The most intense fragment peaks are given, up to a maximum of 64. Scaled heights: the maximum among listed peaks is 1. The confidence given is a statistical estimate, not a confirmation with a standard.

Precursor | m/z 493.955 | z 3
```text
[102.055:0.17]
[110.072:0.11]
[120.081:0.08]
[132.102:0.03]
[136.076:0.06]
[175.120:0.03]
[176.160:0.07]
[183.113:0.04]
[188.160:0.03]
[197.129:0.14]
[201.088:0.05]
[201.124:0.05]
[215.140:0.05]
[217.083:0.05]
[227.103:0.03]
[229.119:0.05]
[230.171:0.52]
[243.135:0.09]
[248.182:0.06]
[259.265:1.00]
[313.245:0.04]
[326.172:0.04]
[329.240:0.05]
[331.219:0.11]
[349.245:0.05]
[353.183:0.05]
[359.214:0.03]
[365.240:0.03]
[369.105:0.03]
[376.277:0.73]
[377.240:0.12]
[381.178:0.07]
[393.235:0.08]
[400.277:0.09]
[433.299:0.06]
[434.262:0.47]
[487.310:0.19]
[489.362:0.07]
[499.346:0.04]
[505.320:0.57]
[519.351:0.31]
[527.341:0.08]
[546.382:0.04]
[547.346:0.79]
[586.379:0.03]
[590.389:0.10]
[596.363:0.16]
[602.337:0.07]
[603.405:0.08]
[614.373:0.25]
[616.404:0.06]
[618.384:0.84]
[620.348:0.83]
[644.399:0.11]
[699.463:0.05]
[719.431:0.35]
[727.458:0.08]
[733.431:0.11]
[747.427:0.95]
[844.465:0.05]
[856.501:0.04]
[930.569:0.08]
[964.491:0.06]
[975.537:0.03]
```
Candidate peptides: {"(+229.16)-FGIAEIDEK(+229.16)": "99%"}
Theoretical neutral mass: 1478.8386 Da
Matched intensity: 68%
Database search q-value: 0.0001
Protein match: Glucose-1-phosphate thymidylyltransferase (rmlA, P39629)
Position in protein: 142-150
Observed mass: 1478.843 Da
Peak identities:
102.055	imm. E
120.081	imm. F
201.088	internal AE
201.124	internal ID-CO
215.140	internal EI-CO
229.119	internal ID
230.171	tag ion
243.135	internal EI
349.245	a1
376.277	y1
377.240	b1
434.262	b2
487.310	y2-H2O
505.320	y2
519.351	a3
547.346	b3
590.389	a4
602.337	y3-H2O
618.384	b4
620.348	y3
719.431	a5
733.431	y4
747.427	b5
844.465	y5-H2O
975.537	b7

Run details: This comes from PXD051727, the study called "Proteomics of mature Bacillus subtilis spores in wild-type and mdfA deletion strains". Sample organism: Bacillus subtilis PY79. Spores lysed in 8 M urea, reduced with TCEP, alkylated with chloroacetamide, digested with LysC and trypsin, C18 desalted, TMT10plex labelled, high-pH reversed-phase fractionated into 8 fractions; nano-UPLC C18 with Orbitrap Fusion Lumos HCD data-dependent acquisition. Sample conditions: strain: PY79; material: mature spores; extract: high pH reversed-phase peptide fraction; fraction: 3. Digestion: trypsin.